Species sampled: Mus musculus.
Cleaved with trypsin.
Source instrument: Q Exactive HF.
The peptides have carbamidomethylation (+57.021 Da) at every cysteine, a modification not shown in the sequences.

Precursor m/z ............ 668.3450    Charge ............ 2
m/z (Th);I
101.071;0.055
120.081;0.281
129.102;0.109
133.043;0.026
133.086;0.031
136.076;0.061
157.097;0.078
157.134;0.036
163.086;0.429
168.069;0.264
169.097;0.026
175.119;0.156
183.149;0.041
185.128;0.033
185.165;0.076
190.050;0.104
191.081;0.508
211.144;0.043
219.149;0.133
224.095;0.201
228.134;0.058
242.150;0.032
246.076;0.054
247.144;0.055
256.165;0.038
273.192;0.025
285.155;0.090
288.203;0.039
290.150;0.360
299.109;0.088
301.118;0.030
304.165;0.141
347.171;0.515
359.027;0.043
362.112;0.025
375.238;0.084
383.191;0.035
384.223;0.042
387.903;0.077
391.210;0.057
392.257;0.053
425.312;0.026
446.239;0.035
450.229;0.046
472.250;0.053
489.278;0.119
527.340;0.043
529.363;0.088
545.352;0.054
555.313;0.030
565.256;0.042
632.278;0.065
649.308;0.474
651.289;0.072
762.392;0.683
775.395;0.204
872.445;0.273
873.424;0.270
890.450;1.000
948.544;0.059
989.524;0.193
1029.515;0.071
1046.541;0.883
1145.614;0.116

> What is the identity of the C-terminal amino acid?
Arginine, i.e. R.

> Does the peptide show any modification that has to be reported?
Yes, list carbamylation on the N-terminus.

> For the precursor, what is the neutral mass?
Result 1334.675 Da; calc: (m/z − 1.00728) × 2.

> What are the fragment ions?
890.450 [y7], 1046.541 [y9], 762.392 [y6], 347.171 [b3], 191.081 [b1], 649.308 [y5], 163.086 [a1], 290.150 [b2], 120.081 [immonium F], 872.445 [y7-H2O], 873.424 [y7-NH3], 989.524 [y8], 175.119 [y1], 489.278 [y4], 1145.614 [y10], 129.102 [int. VG-CO], 285.155 [int. GVQ], 375.238 [y3], 157.097 [int. VG], 1029.515 [y9-NH3], 632.278 [y5-NH3], 228.134 [int. VQ], 101.071 [immonium Q], 472.250 [y4-NH3], 384.223 [int. VGVQ], 288.203 [y2], 256.165 [int. VGV], 446.239 [b4], 242.150 [int. QL], 133.043 [immonium C(cam)], 362.112 [int. CNS]

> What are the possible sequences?
(carb)-FVGVQLCNSLR
Certainty: 90%
Not ruled out: none

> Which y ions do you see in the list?
y1, y2, y3, y4, y5, y6, y7, y8, y9 and y10.

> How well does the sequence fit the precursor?
The m/z should be 668.3455 in theory, so the error is -0.8 ppm.

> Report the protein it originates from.
ABI family member 3 binding protein (Abi3bp, A0A338P6S8), residues 1538 to 1548.